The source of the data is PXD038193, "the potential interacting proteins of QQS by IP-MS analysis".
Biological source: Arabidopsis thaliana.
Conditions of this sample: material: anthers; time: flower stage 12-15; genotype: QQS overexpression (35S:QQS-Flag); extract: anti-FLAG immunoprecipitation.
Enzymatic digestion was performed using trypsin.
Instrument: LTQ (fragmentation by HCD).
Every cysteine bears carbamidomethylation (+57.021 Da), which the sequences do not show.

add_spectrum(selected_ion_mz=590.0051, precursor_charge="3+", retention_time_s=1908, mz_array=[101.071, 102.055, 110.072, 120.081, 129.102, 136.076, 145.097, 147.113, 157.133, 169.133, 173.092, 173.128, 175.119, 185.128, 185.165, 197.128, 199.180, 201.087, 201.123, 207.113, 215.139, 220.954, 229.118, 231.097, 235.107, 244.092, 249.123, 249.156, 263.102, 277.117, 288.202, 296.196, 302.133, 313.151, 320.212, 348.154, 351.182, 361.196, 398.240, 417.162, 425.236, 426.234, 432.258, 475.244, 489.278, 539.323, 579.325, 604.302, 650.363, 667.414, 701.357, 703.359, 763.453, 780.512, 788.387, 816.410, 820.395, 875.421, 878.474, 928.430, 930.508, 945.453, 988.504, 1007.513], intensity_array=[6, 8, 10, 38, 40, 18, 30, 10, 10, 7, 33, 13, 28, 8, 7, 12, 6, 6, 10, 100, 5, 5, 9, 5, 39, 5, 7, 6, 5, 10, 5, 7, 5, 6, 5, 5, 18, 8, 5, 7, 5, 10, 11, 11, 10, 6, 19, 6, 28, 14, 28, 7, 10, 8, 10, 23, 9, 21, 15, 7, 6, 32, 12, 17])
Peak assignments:
y1 +R: 175.119
y4 +NTV: 489.278
y5 +D: 604.302
y6 +P: 701.357
y6++: 351.182
y7 +S: 788.387
y8 +S: 875.421
y9 +L: 988.504
b6: 667.414
Sequences that fit:
1. LKPTNIILSSPDNTVR (0.99)
Mods: none; Chemical formula: C77H134N22O25; Precursor error: +2.5 ppm; Intensity explained: 16%; Neutral mass: 1766.993 Da; Specificity: one end was not made by the enzyme; Stretches of unproven order: L1-I6, N13-V15